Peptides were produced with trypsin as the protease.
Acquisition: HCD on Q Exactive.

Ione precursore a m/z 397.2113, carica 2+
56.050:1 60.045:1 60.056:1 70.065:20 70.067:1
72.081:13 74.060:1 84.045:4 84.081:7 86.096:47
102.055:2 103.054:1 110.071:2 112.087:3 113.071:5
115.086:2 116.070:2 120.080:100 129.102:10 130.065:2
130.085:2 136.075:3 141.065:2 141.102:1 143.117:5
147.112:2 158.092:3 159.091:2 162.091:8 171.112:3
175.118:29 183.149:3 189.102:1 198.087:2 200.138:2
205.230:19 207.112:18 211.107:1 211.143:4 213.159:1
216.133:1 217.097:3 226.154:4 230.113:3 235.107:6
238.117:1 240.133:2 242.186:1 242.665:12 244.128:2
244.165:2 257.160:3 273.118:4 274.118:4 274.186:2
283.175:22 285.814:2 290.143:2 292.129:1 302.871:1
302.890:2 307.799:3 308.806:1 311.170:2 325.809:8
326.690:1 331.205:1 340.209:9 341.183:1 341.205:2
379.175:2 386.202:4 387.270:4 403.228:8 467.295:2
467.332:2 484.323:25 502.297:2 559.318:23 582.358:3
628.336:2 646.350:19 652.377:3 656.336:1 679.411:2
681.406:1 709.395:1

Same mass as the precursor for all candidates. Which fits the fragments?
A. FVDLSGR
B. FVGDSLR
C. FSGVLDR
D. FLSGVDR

Result: C, FSGVLDR. b and y ions with a match: 2 for A, 2 for B, 8 for C and 3 for D.

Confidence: firm, 99%
Explained peaks: 175.12 [y1]; 290.14 [y2]; 403.23 [y3]; 502.30 [y4]; 559.32 [y5]; 646.35 [y6]; 235.11 [b2]; 292.13 [b3]; 158.09 [y1-NH3]; 273.12 [y2-NH3]; 386.20 [y3-NH3]; 628.34 [y6-H2O]; 217.10 [b2-H2O]; 274.12 [b3-H2O]; 207.11 [a2]; 213.16 [internal VL]; 244.13 [internal SGV]; 60.05 [Imm-S]; 72.08 [Imm-V]; 86.10 [Imm-L/I]; 112.09 [Imm-R-NH3]; 120.08 [Imm-F]